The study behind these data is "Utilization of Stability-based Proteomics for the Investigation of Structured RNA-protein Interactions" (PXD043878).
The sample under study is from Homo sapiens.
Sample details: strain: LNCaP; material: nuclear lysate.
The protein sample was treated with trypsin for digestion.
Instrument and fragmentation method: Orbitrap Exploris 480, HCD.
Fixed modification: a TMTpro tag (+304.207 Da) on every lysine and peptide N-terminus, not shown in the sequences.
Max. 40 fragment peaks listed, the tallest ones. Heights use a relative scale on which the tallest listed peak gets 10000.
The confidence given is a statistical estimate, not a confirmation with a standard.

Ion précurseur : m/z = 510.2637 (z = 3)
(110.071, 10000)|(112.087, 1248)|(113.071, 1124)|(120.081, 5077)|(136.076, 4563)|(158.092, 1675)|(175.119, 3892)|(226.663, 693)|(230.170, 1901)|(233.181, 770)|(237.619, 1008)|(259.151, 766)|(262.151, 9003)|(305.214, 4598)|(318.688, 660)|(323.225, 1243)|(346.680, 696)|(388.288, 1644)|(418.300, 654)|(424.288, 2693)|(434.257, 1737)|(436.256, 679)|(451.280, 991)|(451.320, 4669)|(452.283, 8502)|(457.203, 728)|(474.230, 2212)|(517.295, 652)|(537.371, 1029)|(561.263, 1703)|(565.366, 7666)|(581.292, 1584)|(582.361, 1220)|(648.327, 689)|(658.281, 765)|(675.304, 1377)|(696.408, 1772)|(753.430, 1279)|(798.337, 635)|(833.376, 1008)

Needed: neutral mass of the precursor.
Neutral mass = 3 × (m/z − 1.00728) = 1527.769 Da.

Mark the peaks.
ion	m/z
y1	175.12
y2	262.15
y4	474.23
y4^2	237.62
y5	561.26
y6	675.30
y8	833.38
b1	452.28
b2	565.37
b3	696.41
b4	753.43
y1-17	158.09
y4-17	457.20
y6-17	658.28
a1	424.29
a2	537.37
imm R-17	112.09
imm F	120.08
intact tag	305.21

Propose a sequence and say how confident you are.
FLMGTNSPDSR (0.99)

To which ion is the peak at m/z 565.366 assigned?
m/z 565.366 is assigned as b2, that is, the first 2 residues (FL), charge 1+.

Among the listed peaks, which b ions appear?
b1, b2, b3 and b4.

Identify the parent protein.
Inactive C-alpha-formylglycine-generating enzyme 2 (SUMF2, Q8NBJ7), residues 38 to 48.